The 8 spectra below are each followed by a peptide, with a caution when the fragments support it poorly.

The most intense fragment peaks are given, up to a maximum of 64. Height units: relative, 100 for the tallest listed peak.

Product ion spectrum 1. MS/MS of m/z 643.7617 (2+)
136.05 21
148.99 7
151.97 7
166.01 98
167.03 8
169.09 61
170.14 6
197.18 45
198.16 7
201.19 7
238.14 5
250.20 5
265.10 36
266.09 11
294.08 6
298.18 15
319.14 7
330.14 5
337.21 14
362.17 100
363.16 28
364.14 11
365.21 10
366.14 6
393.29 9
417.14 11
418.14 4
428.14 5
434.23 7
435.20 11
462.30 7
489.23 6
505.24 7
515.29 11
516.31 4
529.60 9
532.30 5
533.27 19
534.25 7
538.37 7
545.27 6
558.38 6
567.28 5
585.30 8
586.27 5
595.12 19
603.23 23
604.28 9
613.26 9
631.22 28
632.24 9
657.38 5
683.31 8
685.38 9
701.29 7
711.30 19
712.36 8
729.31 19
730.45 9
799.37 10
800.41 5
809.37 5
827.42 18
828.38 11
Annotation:
362.17 → y3+
166.01 → y1+
265.10 → y2+ or b2+
363.16 → y3+ iso1
631.22 → b6-H3PO4+
729.31 → b6+
533.27 → b4+
711.30 → b6-H2O+
827.42 → b8-H3PO4+
828.38 → b8-H3PO4+ iso1
435.20 → b4-H3PO4+
632.24 → b6-H3PO4+ iso1
730.45 → b6+ iso1
712.36 → b6-H2O+ iso1
534.25 → b4+ iso1
701.29 → a6+
558.38 → y5+
366.14 → b3+
532.30 → b5-H3PO4+
657.38 → y6+
Best candidate: S[+79.9663]PTS[+79.9663]PVPVPVM[+15.9949], 80%; alternatively S[+79.9663]PT[+79.9663]SPVPVPVM[+15.9949], 10%
The site of the modification is ambiguous.
Source protein: Protein kinase C gamma type (Prkcg, P63318)
Location: 687-697
Neutral mass: 1285.509 Da

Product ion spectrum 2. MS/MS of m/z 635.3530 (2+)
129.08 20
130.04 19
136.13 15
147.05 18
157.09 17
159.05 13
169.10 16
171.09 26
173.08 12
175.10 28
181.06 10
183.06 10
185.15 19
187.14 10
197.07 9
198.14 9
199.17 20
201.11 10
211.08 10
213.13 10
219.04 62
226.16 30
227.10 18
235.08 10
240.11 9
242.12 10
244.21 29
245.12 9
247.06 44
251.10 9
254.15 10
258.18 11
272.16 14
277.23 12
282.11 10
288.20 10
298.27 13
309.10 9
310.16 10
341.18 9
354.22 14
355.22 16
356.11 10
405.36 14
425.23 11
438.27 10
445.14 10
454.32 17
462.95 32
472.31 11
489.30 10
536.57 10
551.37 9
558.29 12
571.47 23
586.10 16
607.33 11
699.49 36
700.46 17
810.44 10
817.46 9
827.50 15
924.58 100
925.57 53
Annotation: nothing assigned
Best candidate: unidentified
Neutral mass: 1268.691 Da

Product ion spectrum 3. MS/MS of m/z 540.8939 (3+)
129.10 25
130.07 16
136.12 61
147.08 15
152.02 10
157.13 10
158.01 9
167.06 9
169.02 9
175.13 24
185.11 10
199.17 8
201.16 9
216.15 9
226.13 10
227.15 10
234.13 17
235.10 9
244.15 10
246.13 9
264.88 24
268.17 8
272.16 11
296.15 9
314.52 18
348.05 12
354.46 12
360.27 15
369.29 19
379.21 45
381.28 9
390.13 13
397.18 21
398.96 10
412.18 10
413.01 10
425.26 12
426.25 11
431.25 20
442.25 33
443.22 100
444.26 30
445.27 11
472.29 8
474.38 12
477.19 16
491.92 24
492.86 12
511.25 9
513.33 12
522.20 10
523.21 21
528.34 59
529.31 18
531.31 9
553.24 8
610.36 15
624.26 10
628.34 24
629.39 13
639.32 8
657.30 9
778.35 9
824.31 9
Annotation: nothing assigned
Best candidate: no peptide assigned
Neutral mass: 1619.660 Da

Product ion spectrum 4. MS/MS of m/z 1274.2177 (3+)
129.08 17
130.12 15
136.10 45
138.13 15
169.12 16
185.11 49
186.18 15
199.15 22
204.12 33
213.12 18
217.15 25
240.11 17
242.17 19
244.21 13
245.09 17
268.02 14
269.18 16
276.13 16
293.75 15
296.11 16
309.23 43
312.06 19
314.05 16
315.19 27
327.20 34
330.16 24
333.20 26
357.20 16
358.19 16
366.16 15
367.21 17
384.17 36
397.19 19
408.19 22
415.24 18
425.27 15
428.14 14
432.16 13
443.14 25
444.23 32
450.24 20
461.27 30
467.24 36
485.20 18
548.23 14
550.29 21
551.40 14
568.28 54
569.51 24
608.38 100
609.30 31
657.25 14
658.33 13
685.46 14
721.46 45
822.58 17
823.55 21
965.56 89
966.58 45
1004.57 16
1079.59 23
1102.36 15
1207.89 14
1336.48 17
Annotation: nothing assigned
Best candidate: none found
Neutral mass: 3819.631 Da

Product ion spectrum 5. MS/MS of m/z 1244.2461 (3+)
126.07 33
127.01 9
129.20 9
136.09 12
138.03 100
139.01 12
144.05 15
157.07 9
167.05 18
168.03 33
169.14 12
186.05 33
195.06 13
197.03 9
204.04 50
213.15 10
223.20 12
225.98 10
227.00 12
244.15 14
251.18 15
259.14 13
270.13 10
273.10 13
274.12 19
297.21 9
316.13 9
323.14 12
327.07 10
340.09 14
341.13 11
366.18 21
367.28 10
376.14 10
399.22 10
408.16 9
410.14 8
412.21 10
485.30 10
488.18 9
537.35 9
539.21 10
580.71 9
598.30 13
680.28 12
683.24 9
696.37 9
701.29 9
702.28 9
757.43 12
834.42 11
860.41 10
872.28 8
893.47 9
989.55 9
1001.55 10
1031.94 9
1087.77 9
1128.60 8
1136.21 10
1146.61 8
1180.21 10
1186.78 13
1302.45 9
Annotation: nothing assigned
Best candidate: unassigned
Neutral mass: 3729.716 Da

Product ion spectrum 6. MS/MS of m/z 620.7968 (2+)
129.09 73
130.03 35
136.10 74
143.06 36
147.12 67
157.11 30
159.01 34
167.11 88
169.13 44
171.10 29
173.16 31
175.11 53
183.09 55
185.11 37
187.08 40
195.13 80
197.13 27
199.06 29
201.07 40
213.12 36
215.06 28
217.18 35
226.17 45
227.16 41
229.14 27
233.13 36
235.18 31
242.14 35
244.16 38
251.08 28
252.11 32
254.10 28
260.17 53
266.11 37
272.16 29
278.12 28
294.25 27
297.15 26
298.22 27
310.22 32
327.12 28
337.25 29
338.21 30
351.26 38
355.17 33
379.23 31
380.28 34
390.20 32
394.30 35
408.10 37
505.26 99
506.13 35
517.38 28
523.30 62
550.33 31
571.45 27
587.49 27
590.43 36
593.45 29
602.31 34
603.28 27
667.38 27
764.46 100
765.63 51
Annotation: nothing assigned
Best candidate: not identified
Neutral mass: 1239.579 Da

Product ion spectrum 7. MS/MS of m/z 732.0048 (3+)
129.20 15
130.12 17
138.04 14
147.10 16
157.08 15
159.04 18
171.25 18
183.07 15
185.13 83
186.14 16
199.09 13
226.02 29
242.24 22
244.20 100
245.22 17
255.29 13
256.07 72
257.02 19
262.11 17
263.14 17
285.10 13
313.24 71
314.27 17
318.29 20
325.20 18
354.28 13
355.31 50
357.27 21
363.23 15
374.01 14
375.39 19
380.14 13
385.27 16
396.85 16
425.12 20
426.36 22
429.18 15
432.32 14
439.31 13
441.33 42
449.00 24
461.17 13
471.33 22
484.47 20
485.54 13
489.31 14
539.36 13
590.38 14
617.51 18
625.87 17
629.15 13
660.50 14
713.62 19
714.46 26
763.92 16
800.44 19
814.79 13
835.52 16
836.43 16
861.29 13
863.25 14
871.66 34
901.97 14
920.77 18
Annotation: nothing assigned
Best candidate: unidentified
Neutral mass: 2192.993 Da

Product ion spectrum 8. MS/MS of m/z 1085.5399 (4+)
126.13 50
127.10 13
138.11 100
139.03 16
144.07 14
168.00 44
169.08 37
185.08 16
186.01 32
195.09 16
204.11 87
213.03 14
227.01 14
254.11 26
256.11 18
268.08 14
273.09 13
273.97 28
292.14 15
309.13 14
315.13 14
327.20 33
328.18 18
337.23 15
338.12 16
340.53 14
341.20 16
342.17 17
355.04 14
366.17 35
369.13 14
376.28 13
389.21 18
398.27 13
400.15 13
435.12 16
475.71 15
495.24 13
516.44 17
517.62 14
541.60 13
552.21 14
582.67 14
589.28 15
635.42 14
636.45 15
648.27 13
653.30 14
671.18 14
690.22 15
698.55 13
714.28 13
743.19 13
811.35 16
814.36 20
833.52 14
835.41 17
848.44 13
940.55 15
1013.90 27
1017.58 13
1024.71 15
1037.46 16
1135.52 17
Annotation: nothing assigned
Best candidate: unassigned
Neutral mass: 4338.130 Da

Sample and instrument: Organism of origin: Mus musculus. Data acquired on Orbitrap Fusion Lumos. The fragment scans are low resolution (about ±0.5 m/z).